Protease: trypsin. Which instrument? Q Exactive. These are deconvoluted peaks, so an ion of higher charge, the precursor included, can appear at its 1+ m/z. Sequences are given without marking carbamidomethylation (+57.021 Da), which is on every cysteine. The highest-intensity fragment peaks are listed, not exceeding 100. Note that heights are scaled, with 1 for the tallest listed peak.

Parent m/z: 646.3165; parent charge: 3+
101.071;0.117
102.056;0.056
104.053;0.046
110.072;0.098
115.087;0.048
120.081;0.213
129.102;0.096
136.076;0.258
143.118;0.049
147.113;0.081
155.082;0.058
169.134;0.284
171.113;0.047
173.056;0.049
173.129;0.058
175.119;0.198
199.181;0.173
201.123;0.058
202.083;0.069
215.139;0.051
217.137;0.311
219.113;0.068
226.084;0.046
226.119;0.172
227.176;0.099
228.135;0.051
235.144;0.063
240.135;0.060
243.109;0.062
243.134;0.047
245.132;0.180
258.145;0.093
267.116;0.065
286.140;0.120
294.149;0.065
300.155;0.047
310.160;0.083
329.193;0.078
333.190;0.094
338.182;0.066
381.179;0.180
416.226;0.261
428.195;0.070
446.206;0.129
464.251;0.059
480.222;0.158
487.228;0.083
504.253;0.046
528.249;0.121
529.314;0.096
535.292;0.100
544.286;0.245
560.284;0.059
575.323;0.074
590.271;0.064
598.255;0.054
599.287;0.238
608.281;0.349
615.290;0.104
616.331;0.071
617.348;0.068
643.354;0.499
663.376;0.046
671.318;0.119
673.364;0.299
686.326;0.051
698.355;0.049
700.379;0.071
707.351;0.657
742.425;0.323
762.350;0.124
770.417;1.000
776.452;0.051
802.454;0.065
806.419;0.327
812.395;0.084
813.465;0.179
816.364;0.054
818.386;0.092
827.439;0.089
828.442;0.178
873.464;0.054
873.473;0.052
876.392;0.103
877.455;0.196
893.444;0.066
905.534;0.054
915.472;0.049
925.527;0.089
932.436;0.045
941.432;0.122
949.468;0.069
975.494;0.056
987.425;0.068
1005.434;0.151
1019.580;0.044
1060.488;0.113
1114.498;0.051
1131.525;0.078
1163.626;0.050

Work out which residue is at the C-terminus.
Arginine, symbol R.

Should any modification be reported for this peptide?
Yes, it is modified: oxidation on M14.

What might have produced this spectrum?
LMSNPQFNQAVVQM(ox)ASR
Confidence: very high, 99%

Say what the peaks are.
mz,ion
101.071,imm. Q
104.053,imm. M
120.081,imm. F
175.119,y(1)
217.137,a(2)
245.132,b(2)
333.190,y(3)
416.226,y(4)-CH4SO
428.195,b(4)-H2O
446.206,b(4)
480.222,y(4)
487.228,NPQF internal
544.286,y(5)-CH4SO
560.284,y(10)²⁺
590.271,y(5)-H2O
608.281,y(5)
615.290,PQFNQ internal
643.354,y(6)-CH4SO
671.318,b(6)
686.326,PQFNQA internal
707.351,y(6)
742.425,y(7)-CH4SO
806.419,y(7)
818.386,b(7)
877.455,y(8)
932.436,b(8)
1060.488,b(9)
1114.498,b(10)-NH3
1131.525,b(10)

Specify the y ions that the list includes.
y1, y3, y4, y5, y6, y7, y8 and y10.

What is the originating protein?
STI1 domain-containing protein (Tb06.4F7.320, Q585Z8), residues 295 to 311.

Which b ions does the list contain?
b2, b4, b6, b7, b8, b9 and b10.

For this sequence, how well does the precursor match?
Using the theoretical m/z of 646.3171, one obtains an error of -0.9 ppm.